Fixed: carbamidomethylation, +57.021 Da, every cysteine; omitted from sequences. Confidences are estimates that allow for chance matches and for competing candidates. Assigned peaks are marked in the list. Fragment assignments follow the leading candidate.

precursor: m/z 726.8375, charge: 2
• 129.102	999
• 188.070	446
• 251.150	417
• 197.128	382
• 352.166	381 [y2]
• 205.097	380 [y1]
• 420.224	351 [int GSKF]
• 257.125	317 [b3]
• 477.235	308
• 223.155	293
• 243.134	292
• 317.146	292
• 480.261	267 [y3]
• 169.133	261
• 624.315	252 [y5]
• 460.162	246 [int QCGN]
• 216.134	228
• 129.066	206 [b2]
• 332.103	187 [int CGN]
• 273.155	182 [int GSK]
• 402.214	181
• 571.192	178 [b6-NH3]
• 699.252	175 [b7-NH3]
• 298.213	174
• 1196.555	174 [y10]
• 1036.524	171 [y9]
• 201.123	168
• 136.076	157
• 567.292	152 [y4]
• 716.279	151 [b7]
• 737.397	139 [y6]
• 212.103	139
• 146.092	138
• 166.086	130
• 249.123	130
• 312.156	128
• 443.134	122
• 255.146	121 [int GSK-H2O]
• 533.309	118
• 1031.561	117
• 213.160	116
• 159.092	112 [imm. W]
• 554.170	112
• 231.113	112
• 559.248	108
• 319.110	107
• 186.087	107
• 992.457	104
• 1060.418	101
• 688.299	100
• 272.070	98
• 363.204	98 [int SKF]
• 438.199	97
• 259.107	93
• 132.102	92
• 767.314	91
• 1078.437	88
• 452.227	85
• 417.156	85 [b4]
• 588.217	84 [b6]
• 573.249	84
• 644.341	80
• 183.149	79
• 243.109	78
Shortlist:
  AGQCGNQIGSKFW (99%)
Mods: only the fixed ones
Theoretical neutral mass: 1451.6616 Da
Backbone bonds with an ion: 10 of 12
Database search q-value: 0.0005

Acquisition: The specimen is from Caenorhabditis elegans. Protein cleavage by chymotrypsin.